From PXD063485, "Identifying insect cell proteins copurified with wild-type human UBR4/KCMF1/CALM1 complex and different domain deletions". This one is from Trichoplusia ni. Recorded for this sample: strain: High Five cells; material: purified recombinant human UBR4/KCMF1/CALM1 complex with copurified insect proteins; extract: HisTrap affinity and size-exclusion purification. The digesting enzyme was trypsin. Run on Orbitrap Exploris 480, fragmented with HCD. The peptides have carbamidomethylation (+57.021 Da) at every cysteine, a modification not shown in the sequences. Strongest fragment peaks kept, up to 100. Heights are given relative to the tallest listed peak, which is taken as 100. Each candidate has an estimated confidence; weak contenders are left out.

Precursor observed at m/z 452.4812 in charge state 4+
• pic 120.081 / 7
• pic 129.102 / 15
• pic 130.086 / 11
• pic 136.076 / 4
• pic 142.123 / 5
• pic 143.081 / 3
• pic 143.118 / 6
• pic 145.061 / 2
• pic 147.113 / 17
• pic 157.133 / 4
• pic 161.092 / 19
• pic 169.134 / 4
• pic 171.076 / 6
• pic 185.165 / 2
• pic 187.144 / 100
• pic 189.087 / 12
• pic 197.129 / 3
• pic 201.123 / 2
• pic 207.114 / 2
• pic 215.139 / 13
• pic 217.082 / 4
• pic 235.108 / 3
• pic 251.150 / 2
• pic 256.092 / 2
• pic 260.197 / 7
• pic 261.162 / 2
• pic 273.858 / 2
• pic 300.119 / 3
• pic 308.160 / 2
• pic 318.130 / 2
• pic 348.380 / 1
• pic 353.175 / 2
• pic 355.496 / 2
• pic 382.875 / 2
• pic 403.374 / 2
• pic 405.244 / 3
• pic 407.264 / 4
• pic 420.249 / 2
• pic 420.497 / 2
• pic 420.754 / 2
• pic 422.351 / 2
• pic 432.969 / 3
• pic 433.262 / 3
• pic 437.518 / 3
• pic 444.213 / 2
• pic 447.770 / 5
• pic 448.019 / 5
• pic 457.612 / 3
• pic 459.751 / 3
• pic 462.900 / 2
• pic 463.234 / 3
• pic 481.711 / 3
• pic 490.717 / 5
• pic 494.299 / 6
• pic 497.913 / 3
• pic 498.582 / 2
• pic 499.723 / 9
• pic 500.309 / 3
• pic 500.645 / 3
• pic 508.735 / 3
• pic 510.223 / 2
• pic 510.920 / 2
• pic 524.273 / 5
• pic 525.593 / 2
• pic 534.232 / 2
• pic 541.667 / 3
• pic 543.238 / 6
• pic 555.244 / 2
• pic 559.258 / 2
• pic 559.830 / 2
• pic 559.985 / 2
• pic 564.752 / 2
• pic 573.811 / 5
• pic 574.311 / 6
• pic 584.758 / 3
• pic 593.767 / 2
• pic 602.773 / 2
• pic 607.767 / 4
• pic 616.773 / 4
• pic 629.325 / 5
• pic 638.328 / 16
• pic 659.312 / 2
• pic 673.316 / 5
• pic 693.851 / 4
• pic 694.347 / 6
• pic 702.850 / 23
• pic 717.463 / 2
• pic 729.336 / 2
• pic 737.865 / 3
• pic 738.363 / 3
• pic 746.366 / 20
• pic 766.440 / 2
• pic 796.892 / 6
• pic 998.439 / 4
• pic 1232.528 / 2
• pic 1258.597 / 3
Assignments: 147.113 = y1, 260.197 = y2, 407.264 = y3, 494.299 = y4, 459.751 = y7++, 524.273 = y8++, 573.811 = y9++, 382.875 = y9+++, 638.328 = y10++, 702.850 = y11++, 746.366 = y12++, 497.913 = y12+++, 796.892 = y13++, 215.139 = b2, 129.102 = y1-H2O, 130.086 = y1-NH3, 629.325 = y10-H2O++, 693.851 = y11-H2O++, 197.129 = b2-H2O, 187.144 = a2, 161.092 = int TS-CO, 171.076 = int TS-H2O, 189.087 = int TS, 207.114 = int SF-CO, 217.082 = int SE, 235.108 = int SF, 261.162 = int FL, 300.119 = int TSE-H2O, 318.130 = int TSE, 120.081 = F immonium, 574.311 = y9++ iso1, 694.347 = y11-H2O++ iso1
Assignment: TLTSEEVERMHSFLK, 99%
PTMs: none | Formula: C78H127N21O26S | Mass error: -1.4 ppm | Share of listed intensity explained: 65% | From protein: Phosphatidylinositol 5-phosphate 4-kinase type-2 alpha isoform X1 (LOC113493839, A0A7E5VHE1) | Protein positions: 201-215 | Neutral mass: 1805.896 Da